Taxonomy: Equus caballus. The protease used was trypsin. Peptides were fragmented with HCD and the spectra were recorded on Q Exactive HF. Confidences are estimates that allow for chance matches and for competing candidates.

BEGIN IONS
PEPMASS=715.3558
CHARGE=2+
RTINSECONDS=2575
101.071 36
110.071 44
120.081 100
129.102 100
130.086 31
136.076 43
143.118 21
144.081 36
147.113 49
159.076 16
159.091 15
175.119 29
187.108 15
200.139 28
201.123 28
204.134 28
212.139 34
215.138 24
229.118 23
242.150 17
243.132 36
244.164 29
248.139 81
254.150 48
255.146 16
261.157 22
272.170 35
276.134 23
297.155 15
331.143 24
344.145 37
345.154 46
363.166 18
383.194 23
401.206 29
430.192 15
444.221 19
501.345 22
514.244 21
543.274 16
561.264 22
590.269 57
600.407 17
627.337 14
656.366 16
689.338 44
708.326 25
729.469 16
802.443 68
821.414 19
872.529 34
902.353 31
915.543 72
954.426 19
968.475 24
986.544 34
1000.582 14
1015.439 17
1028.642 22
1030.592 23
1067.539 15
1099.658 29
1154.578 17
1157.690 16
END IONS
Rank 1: (+57.02)-AFSVFLFNADNK - 70%
Annotated peaks: y1 147.113, y2 261.157, y5 561.264, y6 708.326, y7 821.414, y8 968.475, y9 1067.539, y10 1154.578, b2 276.134, b3 363.166, y1-H2O 129.102, y1-NH3 130.086, y4-NH3 430.192, b3-H2O 345.154, b4-H2O 444.221, a1 101.071, a2 248.139, Imm-F 120.081